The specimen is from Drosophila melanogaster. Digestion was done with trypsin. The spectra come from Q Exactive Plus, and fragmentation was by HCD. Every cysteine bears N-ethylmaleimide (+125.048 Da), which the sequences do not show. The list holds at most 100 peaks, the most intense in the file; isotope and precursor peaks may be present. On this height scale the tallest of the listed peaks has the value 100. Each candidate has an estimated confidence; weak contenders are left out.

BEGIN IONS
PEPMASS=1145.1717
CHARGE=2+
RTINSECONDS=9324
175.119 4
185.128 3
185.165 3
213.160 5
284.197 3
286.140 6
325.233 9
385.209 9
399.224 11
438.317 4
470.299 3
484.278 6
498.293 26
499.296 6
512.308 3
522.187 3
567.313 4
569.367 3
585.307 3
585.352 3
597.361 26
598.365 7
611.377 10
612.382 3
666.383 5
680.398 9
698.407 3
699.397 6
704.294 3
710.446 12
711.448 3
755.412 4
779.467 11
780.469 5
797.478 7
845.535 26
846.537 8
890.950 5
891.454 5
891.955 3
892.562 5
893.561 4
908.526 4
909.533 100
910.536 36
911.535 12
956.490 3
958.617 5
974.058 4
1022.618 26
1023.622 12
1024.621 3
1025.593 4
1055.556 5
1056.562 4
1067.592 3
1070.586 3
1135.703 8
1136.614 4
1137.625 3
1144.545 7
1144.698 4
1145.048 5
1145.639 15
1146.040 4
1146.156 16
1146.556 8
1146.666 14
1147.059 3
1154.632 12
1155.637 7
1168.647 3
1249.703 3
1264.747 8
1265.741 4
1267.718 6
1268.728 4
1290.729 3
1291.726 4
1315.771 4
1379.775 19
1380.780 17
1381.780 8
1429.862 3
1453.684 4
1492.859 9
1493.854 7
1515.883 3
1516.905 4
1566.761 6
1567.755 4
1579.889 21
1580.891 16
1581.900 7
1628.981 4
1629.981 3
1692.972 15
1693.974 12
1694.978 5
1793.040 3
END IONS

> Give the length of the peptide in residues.
Its length is 21 residues.

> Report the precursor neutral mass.
With 1.00728 as the proton mass, (m/z − 1.00728) × 2 = 2288.329 Da.

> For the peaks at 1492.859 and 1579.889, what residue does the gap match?
Peak-to-peak difference 87.030; matches serine (S), residue mass 87.032.

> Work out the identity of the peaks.
325.23 (y_3), 438.32 (y_4), 585.35 (y_5), 699.40 (y_6), 909.53 (y_8), 1022.62 (y_9), 1135.70 (y_10), 1264.75 (y_11), 1379.78 (y_12), 1492.86 (y_13), 1579.89 (y_14), 1692.97 (y_15), 213.16 (b_2), 498.29 (b_5), 597.36 (b_6), 710.45 (b_7), 797.48 (b_8), 1025.59 (b_10), 1154.63 (b_11), 1267.72 (b_12), 845.54 (y_8-CH4SO), 958.62 (y_9-CH4SO), 1315.77 (y_12-CH4SO), 1515.88 (y_14-CH4SO), 1628.98 (y_15-CH4SO), 779.47 (b_8-H2O), 1136.61 (b_11-H2O), 1249.70 (b_12-H2O), 185.17 (a_2), 470.30 (a_5), 569.37 (a_6), 284.20 (AVL internal), 286.14 (VDA internal), 385.21 (VVDA internal), 399.22 (DAVL internal), 585.31 (PLNM[Oxidation]I internal), 499.30 (b_5 M+1), 598.37 (b_6 M+1), 711.45 (b_7 M+1), 780.47 (b_8-H2O M+1), 846.54 (y_8-CH4SO M+1), 910.54 (y_8 M+1), 911.54 (y_8 M+2), 1023.62 (y_9 M+1), 1024.62 (y_9 M+2), 1137.63 (b_11-H2O M+1), 1155.64 (b_11 M+1), 1265.74 (y_11 M+1), 1268.73 (b_12 M+1), 1380.78 (y_12 M+1), 1381.78 (y_12 M+2), 1493.85 (y_13 M+1), 1580.89 (y_14 M+1), 1581.90 (y_14 M+2), 1629.98 (y_15-CH4SO M+1), 1693.97 (y_15 M+1), 1694.98 (y_15 M+2)

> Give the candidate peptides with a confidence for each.
IVVDAVLSLDELLPLNM[Oxidation]IGIK[Label:13C(6)15N(2)]
How sure: 99%